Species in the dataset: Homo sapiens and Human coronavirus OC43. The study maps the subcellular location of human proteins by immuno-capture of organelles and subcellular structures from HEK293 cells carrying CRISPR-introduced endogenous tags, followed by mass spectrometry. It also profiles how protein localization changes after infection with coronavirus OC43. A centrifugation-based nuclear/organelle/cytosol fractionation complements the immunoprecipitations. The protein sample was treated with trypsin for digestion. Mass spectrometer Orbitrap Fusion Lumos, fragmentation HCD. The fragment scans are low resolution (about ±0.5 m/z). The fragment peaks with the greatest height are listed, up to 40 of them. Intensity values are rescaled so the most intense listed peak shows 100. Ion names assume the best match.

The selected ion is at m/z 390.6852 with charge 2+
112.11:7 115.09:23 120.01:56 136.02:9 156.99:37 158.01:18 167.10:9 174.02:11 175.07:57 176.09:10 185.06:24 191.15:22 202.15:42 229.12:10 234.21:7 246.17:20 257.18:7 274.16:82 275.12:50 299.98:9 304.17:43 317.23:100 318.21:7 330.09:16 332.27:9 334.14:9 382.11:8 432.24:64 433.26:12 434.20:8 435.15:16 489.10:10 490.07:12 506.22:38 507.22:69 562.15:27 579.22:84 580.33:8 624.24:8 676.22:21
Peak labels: 120.01: imm. F | 174.02: a2 | 175.07: y1 | 185.06: b2-NH3 | 202.15: b2 | 229.12: y2-NH3 | 246.17: y2 | 317.23: y3 | 332.27: b3-NH3 | 432.24: y4 | 433.26: y4 isotope | 579.22: y5 | 580.33: y5 isotope
What it could be:
1) SNFDAAR (confidence 99%)
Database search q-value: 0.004; Organism: Homo sapiens; Precursor neutral mass: 779.356 Da